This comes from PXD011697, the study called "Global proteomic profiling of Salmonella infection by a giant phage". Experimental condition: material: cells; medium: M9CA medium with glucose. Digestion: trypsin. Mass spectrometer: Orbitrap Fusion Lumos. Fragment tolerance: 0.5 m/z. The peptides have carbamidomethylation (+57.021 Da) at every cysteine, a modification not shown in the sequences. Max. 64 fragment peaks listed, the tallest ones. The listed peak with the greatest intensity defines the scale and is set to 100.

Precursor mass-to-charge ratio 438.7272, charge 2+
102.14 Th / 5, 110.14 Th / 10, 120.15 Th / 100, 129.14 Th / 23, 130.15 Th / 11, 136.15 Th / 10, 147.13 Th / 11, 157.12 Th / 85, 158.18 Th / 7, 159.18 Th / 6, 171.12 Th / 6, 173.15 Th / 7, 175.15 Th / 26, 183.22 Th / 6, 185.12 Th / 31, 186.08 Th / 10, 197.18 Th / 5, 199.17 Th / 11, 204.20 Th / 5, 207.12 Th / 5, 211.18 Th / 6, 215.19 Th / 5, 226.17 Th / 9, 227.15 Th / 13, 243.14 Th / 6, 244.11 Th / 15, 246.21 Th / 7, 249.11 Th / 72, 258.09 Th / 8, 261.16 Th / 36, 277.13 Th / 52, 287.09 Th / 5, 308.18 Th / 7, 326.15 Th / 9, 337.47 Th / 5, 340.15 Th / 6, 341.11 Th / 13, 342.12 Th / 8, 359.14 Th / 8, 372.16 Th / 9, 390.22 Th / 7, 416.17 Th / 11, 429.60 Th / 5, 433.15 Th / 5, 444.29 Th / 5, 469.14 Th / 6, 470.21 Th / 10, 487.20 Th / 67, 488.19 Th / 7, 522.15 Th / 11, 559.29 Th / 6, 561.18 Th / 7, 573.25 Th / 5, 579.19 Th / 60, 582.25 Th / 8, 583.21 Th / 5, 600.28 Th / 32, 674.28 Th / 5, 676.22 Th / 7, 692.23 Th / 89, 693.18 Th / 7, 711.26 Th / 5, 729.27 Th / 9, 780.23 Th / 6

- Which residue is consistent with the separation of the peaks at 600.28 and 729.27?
  The step is 128.99; glutamate (E) has residue mass 129.04 and matches it.

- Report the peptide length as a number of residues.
  Peptide length = 7 residues.

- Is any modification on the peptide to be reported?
  No.

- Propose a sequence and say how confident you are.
  1) FELPENK [99%]

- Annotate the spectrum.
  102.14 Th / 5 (?), 110.14 Th / 10 (?), 120.15 Th / 100 (?), 129.14 Th / 23 (y(1)-H2O+), 130.15 Th / 11 (?), 136.15 Th / 10 (?), 147.13 Th / 11 (y(1)+), 157.12 Th / 85 (?), 158.18 Th / 7 (?), 159.18 Th / 6 (?), 171.12 Th / 6 (?), 173.15 Th / 7 (?), 175.15 Th / 26 (?), 183.22 Th / 6 (?), 185.12 Th / 31 (?), 186.08 Th / 10 (?), 197.18 Th / 5 (?), 199.17 Th / 11 (?), 204.20 Th / 5 (?), 207.12 Th / 5 (?), 211.18 Th / 6 (?), 215.19 Th / 5 (?), 226.17 Th / 9 (?), 227.15 Th / 13 (?), 243.14 Th / 6 (y(2)-H2O+), 244.11 Th / 15 (y(2)-NH3+ or y(4)++), 246.21 Th / 7 (?), 249.11 Th / 72 (a(2)+), 258.09 Th / 8 (?), 261.16 Th / 36 (y(2)+), 277.13 Th / 52 (b(2)+), 287.09 Th / 5 (?), 308.18 Th / 7 (?), 326.15 Th / 9 (?), 337.47 Th / 5 (?), 340.15 Th / 6 (?), 341.11 Th / 13 (?), 342.12 Th / 8 (?), 359.14 Th / 8 (?), 372.16 Th / 9 (b(3)-H2O+ or y(3)-H2O+), 390.22 Th / 7 (?), 416.17 Th / 11 (?), 429.60 Th / 5 (?), 433.15 Th / 5 (?), 444.29 Th / 5 (?), 469.14 Th / 6 (?), 470.21 Th / 10 (y(4)-NH3+), 487.20 Th / 67 (y(4)+), 488.19 Th / 7 (y(4)+ isotope), 522.15 Th / 11 (?), 559.29 Th / 6 (?), 561.18 Th / 7 (?), 573.25 Th / 5 (?), 579.19 Th / 60 (?), 582.25 Th / 8 (y(5)-H2O+), 583.21 Th / 5 (?), 600.28 Th / 32 (y(5)+), 674.28 Th / 5 (?), 676.22 Th / 7 (?), 692.23 Th / 89 (?), 693.18 Th / 7 (?), 711.26 Th / 5 (y(6)-H2O+), 729.27 Th / 9 (y(6)+), 780.23 Th / 6 (?)

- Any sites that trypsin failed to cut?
  No missed cleavages.

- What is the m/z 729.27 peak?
  m/z 729.27 is identified as y(6)+, representing the last 6 residues (ELPENK), charge 1+.

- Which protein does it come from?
  Uncharacterized protein (SPN3US_0080, G5DEH3), residues 19 to 25.

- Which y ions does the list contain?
  y1, y2, y4, y5 and y6.